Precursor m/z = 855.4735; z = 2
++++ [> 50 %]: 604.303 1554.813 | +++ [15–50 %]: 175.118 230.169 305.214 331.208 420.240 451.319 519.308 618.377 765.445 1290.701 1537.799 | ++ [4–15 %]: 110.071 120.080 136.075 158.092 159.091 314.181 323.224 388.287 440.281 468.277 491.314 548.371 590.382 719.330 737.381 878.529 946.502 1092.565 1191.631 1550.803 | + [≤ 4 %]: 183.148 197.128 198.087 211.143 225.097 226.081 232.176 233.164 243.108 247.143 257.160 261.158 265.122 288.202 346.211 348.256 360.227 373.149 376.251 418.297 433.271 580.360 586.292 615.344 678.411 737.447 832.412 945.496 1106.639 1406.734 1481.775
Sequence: [+304.2071]-DVVFLIDGSEGVR - 99%
Modifications: a TMTpro tag on the N-terminus
Chemical formula: C70[13C]7H125N17[15N]2O24
Mass error: +0.2 ppm
Intensity explained: 58%
Backbone bonds with an ion: 9 of 12
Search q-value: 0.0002
Protein's organism: Mus musculus
Measured neutral mass: 1708.932 Da
Residues whose order the peaks leave open: G8-E10, G11-V12
Matched peaks:
* 175.118 = y1+
* 331.208 = y3+
* 604.303 = y6+
* 719.330 = y7+
* 832.412 = y8+
* 945.496 = y9+
* 1092.565 = y10+
* 1191.631 = y11+
* 1290.701 = y12+
* 420.240 = b1+
* 519.308 = b2+
* 618.377 = b3+
* 765.445 = b4+
* 878.529 = b5+
* 1106.639 = b7+
* 158.092 = y1-NH3+
* 257.160 = y2-NH3+
* 314.181 = y3-NH3+
* 586.292 = y6-H2O+
* 491.314 = a2+
* 590.382 = a3+
* 737.447 = a4+
* 233.164 = internal FL-CO
* 247.143 = internal VF
* 261.158 = internal FL
* 346.211 = internal VVF
* 360.227 = internal VFL
* 120.080 = imm(F)
* 305.214 = tag ion
* 946.502 = y9+ isotope

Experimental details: Organism(s): Mus musculus. Sample details: material: chondrocytes; extract: total protein (unenriched); fraction: 01. Proteolytic enzyme: trypsin. Instrument: Orbitrap Fusion Lumos.